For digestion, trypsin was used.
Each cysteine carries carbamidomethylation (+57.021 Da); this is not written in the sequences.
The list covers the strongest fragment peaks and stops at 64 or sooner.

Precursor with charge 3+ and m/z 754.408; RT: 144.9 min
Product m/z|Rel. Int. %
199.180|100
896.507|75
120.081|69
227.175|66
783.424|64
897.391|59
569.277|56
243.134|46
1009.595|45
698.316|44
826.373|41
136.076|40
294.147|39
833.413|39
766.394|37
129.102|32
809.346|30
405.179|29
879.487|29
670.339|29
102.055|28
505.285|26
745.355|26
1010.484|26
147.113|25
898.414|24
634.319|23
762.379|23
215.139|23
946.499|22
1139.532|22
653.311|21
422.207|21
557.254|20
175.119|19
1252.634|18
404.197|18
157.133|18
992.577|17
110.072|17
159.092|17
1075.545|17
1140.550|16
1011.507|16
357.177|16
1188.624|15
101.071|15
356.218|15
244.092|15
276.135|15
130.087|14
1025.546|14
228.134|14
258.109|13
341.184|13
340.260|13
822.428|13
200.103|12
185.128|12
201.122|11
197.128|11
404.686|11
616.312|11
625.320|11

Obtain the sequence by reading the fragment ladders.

The precursor appears at m/z 754.408 with charge 3+; its neutral mass is 2260.202 Da.

y ladder from the C-terminus, baseline water + proton = 19.018:
y1 147.113: +128.095 = K
y2 294.147: +147.034 = M(+15.99)
y3 422.207: +128.060 = Q
y4 569.277: +147.070 = F
y5 698.316: +129.039 = E
y6 826.373: +128.057 = Q
y ion 1139.532: +313.159 = residues left unassigned
y ion 1252.634: +113.102 = L/I
Last y -> MH+ (whole peptide): 1008.58 = residues left unassigned

Beginning at a proton (1.007), read the b ions from the N-terminus:
b2 227.175: +226.168 = maybe L/I + L/I
b3 340.260: +113.085 = L/I
b ion 783.424: +443.164 = residues left unassigned
b ion 896.507: +113.083 = L/I
b ion 1009.595: +113.088 = L/I

Result: [gap 226.168]L[gap 443.164]LLL[gap 313.159]QEFQM(ox)K, incomplete where a mass is shown. Any L could be I.

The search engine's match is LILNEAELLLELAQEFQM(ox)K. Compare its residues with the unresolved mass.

- LI: calculated 226.168, observed 226.168
- NEAE: calculated 443.165, observed 443.164
- ELA: calculated 313.164, observed 313.159
Its calculated mass is 2260.202 Da, and the precursor gives 2260.202.

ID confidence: confident
Labelled peaks: Imm-Q (101.071); Imm-E (102.055); Imm-F (120.081); y1-18 (129.102); y1-17 (130.087); y1 (147.113); int(LA-28) (157.133); int(LA) (185.128); a2 (199.180); int(AQ) (200.103); int(EL-28) (215.139); b2 (227.175); int(LN) (228.134); int(EL) (243.134); int(NE) (244.092); int(QE) (258.109); y2-18 (276.135); y2 (294.147); b3 (340.260); int(ELL) (356.218); int(LNE) (357.177); y3-18 (404.197); y6-18^2+ (404.686); y3-17 (405.179); y3 (422.207); y4 (569.277); y5-64 (634.319); y5 (698.316); y6-64 (762.379); b7-17 (766.394); b7 (783.424); y6-17 (809.346); y6 (826.373); y7-64 (833.413); b8-17 (879.487); b8 (896.507); y8-64 (946.499); b9-17 (992.577); b9 (1009.595); y9-64 (1075.545); y9 (1139.532); y10-64 (1188.624); y10 (1252.634)